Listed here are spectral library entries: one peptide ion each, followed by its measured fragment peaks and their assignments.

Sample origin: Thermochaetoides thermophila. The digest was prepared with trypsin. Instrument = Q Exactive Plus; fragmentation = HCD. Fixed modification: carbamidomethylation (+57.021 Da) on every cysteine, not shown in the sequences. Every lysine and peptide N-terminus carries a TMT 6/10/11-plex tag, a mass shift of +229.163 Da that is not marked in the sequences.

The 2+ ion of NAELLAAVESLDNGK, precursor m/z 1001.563
110.071 (14.3);
111.284 (9.0);
111.340 (10.1);
173.468 (84.5);
230.170 (79.9) <tag ion>;
248.180 (21.0);
344.212 (38.7) <b1+>;
376.275 (27.6) <y1+>;
387.254 (15.8) <a2+>;
390.712 (9.5);
415.249 (23.1) <b2+>;
433.294 (27.3) <y2+>;
516.296 (16.9) <a3+>;
544.292 (100.0) <b3+>;
547.339 (68.6) <y3+>;
629.379 (15.6) <a4+>;
657.376 (85.7) <b4+>;
662.365 (20.2) <y4+>;
742.465 (13.2) <a5+>;
770.459 (95.4) <b5+>;
775.450 (17.0) <y5+>;
841.496 (65.7) <b6+>;
862.482 (40.7) <y6+>;
912.534 (67.2) <b7+>;
973.512 (12.1) <y7-H2O+>;
984.554 (8.3);
991.523 (46.4) <y7+>;
993.052 (56.6) <p-NH3++>;
1011.604 (22.9) <b8+>;
1090.592 (41.4) <y8+>;
1140.643 (24.3) <b9+>;
1161.629 (53.2) <y9+>;
1227.683 (15.6) <b10+>;
1232.666 (62.3) <y10+>;
1345.747 (27.3) <y11+>;
1371.558 (10.9);
1455.786 (17.0) <b12+>;
1458.836 (18.1) <y12+>;
1846.993 (8.7);
1847.995 (22.2)
P(correct): 99%

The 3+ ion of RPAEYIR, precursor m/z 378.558
110.071 (22.0);
112.087 (14.1) <imm(R-NH3)>;
115.086 (10.3);
116.070 (9.8);
136.075 (41.2) <imm(Y)>;
158.092 (14.3) <y1-NH3+>;
175.119 (66.1) <y1+>;
179.642 (8.7);
193.639 (14.1) <b1++>;
227.142 (12.5);
230.170 (21.3) <tag ion>;
233.652 (9.9) <b2-NH3++>;
248.180 (20.8);
249.159 (10.8);
271.176 (11.6) <y2-NH3+>;
288.202 (22.6) <y2+>;
298.139 (8.8) <int(PAE)>;
328.207 (35.8);
341.249 (10.9);
342.205 (57.0) <b4++>;
344.212 (18.2);
344.249 (16.0);
365.238 (34.4);
369.244 (100.0);
374.702 (9.1) <y6++>;
409.739 (33.8);
423.736 (32.5) <b5++>;
451.266 (55.7) <y3+>;
466.284 (10.2);
488.767 (9.7);
489.279 (17.9);
489.777 (19.0);
509.339 (10.9);
537.334 (29.0) <b3-NH3+>;
562.297 (21.0) <y4-H2O+>;
580.308 (43.8) <y4+>;
651.345 (29.7) <y5+>;
666.377 (14.6) <b4-NH3+>;
683.403 (12.3) <b4+>;
748.399 (49.0) <y6+>
P(correct): 99%

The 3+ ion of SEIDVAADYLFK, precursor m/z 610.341
114.502 (1.5);
120.081 (3.3) <imm(F)>;
136.075 (45.1) <imm(Y)>;
143.081 (3.0) <int(AA)>;
187.071 (1.5) <int(AD)>;
230.170 (6.9) <tag ion>;
233.164 (1.4);
249.159 (3.9);
251.102 (5.2) <int(DY-CO)>;
258.108 (8.4) <int(AAD)>;
261.123 (1.5);
279.097 (2.3) <int(DY)>;
337.681 (2.7);
350.134 (1.6) <int(ADY)>;
355.069 (2.5);
374.206 (1.5);
376.275 (34.2) <y1+>;
387.215 (11.4);
422.733 (12.7);
445.244 (1.5);
446.244 (5.4) <b2+>;
458.252 (2.2);
522.341 (3.5);
523.343 (100.0) <y2+>;
559.328 (6.3) <b3+>;
636.427 (34.8) <y3+>;
673.351 (2.4);
674.355 (67.4) <b4+>;
745.429 (1.8) <a5+>;
772.421 (1.7);
773.423 (46.4) <b5+>;
799.491 (9.8) <y4+>;
844.461 (20.4) <b6+>;
887.475 (1.6);
914.518 (8.4) <y5+>;
915.505 (8.4) <b7+>;
985.556 (3.4) <y6+>;
1029.522 (2.0);
1030.524 (55.3) <b8+>;
1193.588 (6.2) <b9+>
P(correct): 99%

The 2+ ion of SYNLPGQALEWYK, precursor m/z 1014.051
173.468 (40.9);
175.118 (11.9);
230.170 (72.3) <tag ion>;
248.180 (21.2);
317.201 (29.0) <b1+>;
376.275 (42.5) <y1+>;
473.328 (8.9);
480.264 (16.9) <b2+>;
502.281 (9.5);
539.337 (33.0) <y2+>;
566.312 (13.7) <a3+>;
573.320 (9.8);
594.307 (100.0) <b3+>;
596.303 (9.0) <int(PGQALE)>;
679.396 (50.5) <a4+>;
688.345 (31.1);
707.392 (90.8) <b4+>;
725.417 (38.5) <y3+>;
731.413 (12.0);
767.467 (14.5);
768.466 (17.4);
770.487 (34.1);
854.460 (25.9) <y4+>;
874.409 (29.2);
931.427 (13.5);
967.544 (18.7) <y5+>;
982.565 (15.8);
989.523 (18.2) <b7+>;
1004.540 (10.8);
1005.037 (30.2) <p-H2O++>;
1038.581 (17.4) <y6+>;
1044.513 (22.6);
1060.562 (16.2) <b8+>;
1152.672 (34.0);
1173.644 (10.8) <b9+>;
1223.657 (10.5) <y8+>;
1256.588 (9.5);
1302.689 (22.9) <b10+>;
1320.712 (99.1) <y9+>;
1338.737 (14.0)
P(correct): 99%